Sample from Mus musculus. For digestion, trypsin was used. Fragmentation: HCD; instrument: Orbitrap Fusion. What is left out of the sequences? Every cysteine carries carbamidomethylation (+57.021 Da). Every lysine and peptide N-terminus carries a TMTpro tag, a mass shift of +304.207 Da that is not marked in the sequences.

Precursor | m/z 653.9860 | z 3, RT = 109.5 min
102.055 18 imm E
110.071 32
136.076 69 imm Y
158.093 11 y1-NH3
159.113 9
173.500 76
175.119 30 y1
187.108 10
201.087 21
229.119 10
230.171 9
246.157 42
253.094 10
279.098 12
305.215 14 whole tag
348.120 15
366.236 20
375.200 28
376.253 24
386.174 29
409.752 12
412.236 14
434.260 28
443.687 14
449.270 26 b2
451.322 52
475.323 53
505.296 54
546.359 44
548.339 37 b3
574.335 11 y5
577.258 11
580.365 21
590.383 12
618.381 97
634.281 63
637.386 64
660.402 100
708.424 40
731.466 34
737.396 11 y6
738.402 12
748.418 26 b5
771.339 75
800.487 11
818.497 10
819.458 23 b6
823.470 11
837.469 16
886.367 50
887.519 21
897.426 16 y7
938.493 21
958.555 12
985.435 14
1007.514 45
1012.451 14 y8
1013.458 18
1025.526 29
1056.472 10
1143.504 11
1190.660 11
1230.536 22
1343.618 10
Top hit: GSVAEAEDCYNTALR (confidence 0.99)
PTMs: only the fixed ones
Theoretical neutral mass: 1958.9328 Da
Precursor mass error: +1.7 ppm
Share of listed intensity explained: 17%
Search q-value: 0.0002
Protein's organism: Mus musculus
Measured neutral mass: 1958.936 Da
Order not shown by the fragments: G1-S2, A4-E5, N11-L14
Probably mixed in: EALLSSAVDHGSDEAR [z=3] - y2 246.157, y3 375.200, b2 505.296, y5 577.258, b3 618.381, y6 634.281, b4 731.466, y7 771.339, b5 818.497, y8 886.367, y9 985.435, y10 1056.472, y11 1143.504, b9 1190.660, y12 1230.536, y13 1343.618